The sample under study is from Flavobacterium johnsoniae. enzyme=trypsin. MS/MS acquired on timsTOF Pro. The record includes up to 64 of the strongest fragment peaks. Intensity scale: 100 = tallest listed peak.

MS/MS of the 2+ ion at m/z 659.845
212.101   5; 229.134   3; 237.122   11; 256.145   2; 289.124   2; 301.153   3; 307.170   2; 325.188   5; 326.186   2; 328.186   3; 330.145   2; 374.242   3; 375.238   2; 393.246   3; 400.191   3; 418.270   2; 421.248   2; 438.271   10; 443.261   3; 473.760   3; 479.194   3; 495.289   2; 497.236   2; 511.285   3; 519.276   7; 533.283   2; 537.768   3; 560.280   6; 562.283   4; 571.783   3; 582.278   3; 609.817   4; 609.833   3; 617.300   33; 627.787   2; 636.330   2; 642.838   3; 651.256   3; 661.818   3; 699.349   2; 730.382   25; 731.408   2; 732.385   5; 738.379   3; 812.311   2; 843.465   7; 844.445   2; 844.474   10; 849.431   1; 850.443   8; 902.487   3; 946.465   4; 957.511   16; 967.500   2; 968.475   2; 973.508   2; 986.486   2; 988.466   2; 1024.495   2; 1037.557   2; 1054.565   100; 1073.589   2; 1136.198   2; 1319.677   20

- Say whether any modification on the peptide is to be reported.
  No, there is none to report.

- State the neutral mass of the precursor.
  The neutral mass is 1317.675 Da, from (m/z − 1.00728) × 2.

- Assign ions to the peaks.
  y5 (560.280), y6 (617.300), y7 (730.382), y8 (843.465), y9 (957.511), y10 (1054.565), y10-NH3++ (519.276), a2 (237.122), internal PN (212.101), internal PNL (325.188), internal PNLI (438.271), internal PNLIG (495.289)

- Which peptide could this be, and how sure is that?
  TYPNLIGNEAAR, firm, 99%

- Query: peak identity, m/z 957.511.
  The annotation at m/z 957.511 is y9, which stands for the last 9 residues (NLIGNEAAR), charge 1+.

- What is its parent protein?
  Alpha-glucosidase (BKM63_07975, A0A1J7BVU8), residues 495 to 506; the same sequence is also encoded elsewhere (other genes: 1).

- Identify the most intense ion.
  That's y10 at m/z 1054.565, in other words the last 10 residues (PNLIGNEAAR), charge 1+.